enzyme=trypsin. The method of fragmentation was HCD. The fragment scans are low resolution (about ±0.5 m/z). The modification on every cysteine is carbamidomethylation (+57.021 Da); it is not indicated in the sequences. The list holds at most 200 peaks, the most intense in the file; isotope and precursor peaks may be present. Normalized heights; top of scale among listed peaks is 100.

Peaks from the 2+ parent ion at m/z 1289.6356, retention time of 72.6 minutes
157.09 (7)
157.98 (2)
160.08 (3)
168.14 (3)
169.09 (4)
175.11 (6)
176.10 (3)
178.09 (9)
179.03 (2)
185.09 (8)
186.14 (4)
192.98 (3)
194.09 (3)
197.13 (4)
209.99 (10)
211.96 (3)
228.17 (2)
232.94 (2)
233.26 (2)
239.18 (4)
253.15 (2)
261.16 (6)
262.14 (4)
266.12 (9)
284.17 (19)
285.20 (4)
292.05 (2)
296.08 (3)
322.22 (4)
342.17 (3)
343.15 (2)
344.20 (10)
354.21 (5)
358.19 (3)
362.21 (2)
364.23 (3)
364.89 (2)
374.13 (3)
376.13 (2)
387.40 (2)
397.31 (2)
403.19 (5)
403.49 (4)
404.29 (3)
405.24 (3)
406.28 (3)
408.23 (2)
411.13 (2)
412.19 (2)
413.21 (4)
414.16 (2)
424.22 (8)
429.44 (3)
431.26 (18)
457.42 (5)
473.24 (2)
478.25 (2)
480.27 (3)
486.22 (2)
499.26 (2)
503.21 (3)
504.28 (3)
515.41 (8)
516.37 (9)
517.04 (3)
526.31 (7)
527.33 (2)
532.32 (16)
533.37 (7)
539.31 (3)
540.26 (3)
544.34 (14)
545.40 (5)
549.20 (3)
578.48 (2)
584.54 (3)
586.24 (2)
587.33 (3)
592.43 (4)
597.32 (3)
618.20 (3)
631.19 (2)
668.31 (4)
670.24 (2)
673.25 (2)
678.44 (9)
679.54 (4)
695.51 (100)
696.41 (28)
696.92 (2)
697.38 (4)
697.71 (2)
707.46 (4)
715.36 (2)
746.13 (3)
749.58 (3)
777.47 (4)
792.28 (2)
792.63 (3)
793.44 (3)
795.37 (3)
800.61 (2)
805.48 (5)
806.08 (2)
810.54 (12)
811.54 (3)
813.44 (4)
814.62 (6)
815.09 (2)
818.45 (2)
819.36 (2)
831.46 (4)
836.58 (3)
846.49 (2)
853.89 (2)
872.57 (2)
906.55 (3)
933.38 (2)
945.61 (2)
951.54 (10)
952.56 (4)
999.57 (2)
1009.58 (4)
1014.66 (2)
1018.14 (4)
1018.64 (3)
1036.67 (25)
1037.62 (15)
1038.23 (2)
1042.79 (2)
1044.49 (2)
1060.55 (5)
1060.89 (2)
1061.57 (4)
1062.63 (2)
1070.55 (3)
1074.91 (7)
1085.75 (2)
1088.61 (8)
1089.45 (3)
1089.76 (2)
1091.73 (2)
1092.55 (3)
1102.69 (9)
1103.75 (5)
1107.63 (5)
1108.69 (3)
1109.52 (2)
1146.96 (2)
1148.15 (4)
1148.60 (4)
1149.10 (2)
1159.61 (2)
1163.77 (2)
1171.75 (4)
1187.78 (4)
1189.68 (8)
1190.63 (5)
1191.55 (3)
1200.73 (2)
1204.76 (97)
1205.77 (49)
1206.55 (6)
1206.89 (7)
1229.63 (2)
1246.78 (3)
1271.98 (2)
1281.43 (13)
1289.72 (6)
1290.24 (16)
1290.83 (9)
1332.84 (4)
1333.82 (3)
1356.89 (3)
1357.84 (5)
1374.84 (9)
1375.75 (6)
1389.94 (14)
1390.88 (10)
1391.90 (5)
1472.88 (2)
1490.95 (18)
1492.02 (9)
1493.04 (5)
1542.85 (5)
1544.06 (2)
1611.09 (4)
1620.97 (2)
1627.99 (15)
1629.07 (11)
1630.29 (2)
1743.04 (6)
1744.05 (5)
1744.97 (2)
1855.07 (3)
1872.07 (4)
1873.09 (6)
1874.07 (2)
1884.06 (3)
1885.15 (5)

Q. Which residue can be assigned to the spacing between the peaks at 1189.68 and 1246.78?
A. gap=57.10; residue=glycine (G); residue mass=57.02

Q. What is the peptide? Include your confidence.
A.
  SPVFLYEDHTGKPAPEDYPLFR, 99%

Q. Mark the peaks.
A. 175.11 -> y1, 185.09 -> b2, 266.12 -> b3-H2O, 284.17 -> b3, 322.22 -> y2, 431.26 -> b4, 515.41 -> y4-NH3, 516.37 -> a5, 532.32 -> y4, 533.37 -> y4 13C, 544.34 -> b5, 545.40 -> b5 13C, 678.44 -> y5-NH3, 695.51 -> y5, 696.41 -> y5 13C, 707.46 -> b6, 810.54 -> y6, 811.54 -> y6 13C, 818.45 -> b7-H2O, 836.58 -> b7, 951.54 -> b8, 952.56 -> b8 13C, 1036.67 -> y8, 1037.62 -> y8 13C, 1070.55 -> b9-H2O, 1088.61 -> b9, 1089.45 -> b9 13C, 1107.63 -> y9, 1108.69 -> y9 13C, 1171.75 -> b10-H2O, 1189.68 -> b10, 1190.63 -> b10 13C, 1204.76 -> y10, 1205.77 -> y10 13C, 1246.78 -> b11, 1332.84 -> y11, 1333.82 -> y11 13C, 1357.84 -> b12-NH3, 1374.84 -> b12, 1375.75 -> b12 13C, 1389.94 -> y12, 1390.88 -> y12 13C, 1472.88 -> y13-H2O, 1490.95 -> y13, 1492.02 -> y13 13C, 1542.85 -> b14, 1627.99 -> y14, 1629.07 -> y14 13C, 1743.04 -> y15, 1744.05 -> y15 13C, 1872.07 -> y16, 1884.06 -> b17, 1885.15 -> b17 13C

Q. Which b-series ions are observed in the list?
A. b2, b3, b4, b5, b6, b7, b8, b9, b10, b11, b12, b14 and b17.

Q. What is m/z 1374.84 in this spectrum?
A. m/z 1374.84 represents b12, namely the first 12 residues (SPVFLYEDHTGK), charge 1+.

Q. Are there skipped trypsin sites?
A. Missed sites: 0.